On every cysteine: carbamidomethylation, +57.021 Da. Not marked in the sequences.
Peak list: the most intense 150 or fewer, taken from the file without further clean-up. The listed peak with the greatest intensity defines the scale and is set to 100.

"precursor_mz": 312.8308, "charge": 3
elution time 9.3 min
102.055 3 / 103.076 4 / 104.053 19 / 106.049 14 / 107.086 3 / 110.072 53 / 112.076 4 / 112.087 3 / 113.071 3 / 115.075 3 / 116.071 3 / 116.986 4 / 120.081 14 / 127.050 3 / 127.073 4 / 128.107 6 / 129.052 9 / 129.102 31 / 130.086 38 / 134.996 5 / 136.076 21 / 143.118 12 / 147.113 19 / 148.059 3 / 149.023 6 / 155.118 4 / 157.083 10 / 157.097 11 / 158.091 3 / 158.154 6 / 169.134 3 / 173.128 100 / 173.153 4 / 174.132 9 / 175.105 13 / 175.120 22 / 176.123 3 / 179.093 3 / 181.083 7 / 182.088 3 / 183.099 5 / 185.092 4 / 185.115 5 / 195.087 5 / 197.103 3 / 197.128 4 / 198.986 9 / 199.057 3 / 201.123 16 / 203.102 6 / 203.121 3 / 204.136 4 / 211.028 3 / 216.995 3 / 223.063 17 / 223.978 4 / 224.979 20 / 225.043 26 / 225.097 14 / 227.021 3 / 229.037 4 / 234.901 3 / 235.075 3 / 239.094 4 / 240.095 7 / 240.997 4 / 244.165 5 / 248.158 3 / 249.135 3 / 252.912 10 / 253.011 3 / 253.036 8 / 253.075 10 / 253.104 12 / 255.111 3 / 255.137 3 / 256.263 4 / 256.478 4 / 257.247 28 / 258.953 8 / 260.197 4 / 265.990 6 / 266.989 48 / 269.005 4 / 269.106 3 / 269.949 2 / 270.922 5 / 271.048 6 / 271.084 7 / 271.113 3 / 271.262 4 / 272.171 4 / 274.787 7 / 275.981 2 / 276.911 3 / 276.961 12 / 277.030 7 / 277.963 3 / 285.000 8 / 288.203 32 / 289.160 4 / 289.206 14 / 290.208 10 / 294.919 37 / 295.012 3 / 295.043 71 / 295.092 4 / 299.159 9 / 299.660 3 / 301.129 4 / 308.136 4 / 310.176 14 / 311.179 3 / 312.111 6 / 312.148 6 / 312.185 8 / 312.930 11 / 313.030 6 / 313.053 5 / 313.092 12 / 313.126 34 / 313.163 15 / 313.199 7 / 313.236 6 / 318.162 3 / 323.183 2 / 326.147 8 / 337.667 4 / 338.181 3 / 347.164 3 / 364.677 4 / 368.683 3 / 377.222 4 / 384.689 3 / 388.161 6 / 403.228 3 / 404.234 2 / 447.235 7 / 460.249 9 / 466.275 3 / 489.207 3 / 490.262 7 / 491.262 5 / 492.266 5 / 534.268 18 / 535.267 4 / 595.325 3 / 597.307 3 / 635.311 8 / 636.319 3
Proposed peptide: SLTTSHYK - 90%
Modifications: none
Formula: C41H65N11O14
Calculated monoisotopic mass: 935.4712 Da
Error: -0.7 ppm
Intensity explained: 27%
Backbone bonds with an ion: 6 of 7
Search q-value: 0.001
Observed mass: 935.471 Da
Stretches of unproven order: S1-L2
What each peak is: {"110.072": "immonium H", "129.102": "y1-H2O", "130.086": "y1-NH3", "136.076": "immonium Y", "147.113": "y1", "173.128": "a2", "174.132": "a2 13C", "201.123": "b2", "308.136": "TSH-H2O internal", "310.176": "y2", "311.179": "y2 13C", "318.162": "y5^2+", "326.147": "TSH internal", "368.683": "y6^2+", "388.161": "SHY internal", "447.235": "y3", "489.207": "TSHY internal", "534.268": "y4", "535.267": "y4 13C", "635.311": "y5", "636.319": "y5 13C"}

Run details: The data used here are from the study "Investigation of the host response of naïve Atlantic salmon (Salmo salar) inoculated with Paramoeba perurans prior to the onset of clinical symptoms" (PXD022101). Sample organism: Salmo salar. The sample: material: blood serum. Proteolysis was carried out with trypsin. Note that the data were acquired on Q Exactive with HCD fragmentation.